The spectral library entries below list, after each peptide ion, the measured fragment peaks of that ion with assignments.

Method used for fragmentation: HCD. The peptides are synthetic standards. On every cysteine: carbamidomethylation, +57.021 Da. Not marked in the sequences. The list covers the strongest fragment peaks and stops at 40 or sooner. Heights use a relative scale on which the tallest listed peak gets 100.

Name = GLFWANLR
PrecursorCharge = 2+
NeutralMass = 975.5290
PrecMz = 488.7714
806.429/73 = y6
776.467/21
744.105/7
733.406/9
732.516/7
715.384/64
714.381/34
661.143/7
659.361/100 = y5
602.301/8
486.269/16
479.983/7
479.767/19 = precursor-18^2
473.283/88 = y4
403.718/72 = y6^2
402.245/13 = y3
375.202/7
334.155/19 = internal FW
330.183/12 = y5^2
321.671/8 = y5-17^2
318.181/22 = b3
306.160/15 = internal FW-28
276.500/7
273.160/8
261.160/23 = internal LF
243.134/14
233.165/52 = internal LF-28
215.140/7
211.144/7
201.123/11
179.086/7
175.119/7 = y1
175.086/7
173.129/12
171.113/19 = b2
159.092/9 = Imm-W
147.416/9
147.410/7
143.118/46 = a2
120.081/84 = Imm-F
$$$$
Match confidence: 0.98

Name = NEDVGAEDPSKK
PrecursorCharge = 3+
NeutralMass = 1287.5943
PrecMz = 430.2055
831.420/26 = y8
703.364/12 = y6
606.772/5
592.775/14
587.782/16 = y11^2
578.778/11 = y11-18^2
574.319/12 = y5
523.262/44 = y10^2
515.211/4 = b5
514.256/5 = y10-18^2
465.748/49 = y9^2
459.292/35 = y4
424.531/5 = precursor-17^3
418.854/56
418.198/9
416.214/100 = y8^2
412.851/5
404.851/13
398.847/9
395.519/8
387.703/17 = y7^2
359.119/7 = b3
354.129/11
352.185/7 = y6^2
343.180/6 = y6-18^2
325.067/8
313.187/4 = internal PSK
287.663/10 = y5^2
283.056/9
245.077/6 = internal ED
244.093/17 = b2
230.150/29 = y4^2
227.066/5 = b2-17
226.082/9 = b2-18
216.098/18 = a2
215.103/6 = internal DV
199.071/7
187.108/17 = internal DV-28
147.113/4 = y1
129.102/4 = y1-18
$$$$
Match confidence: 0.99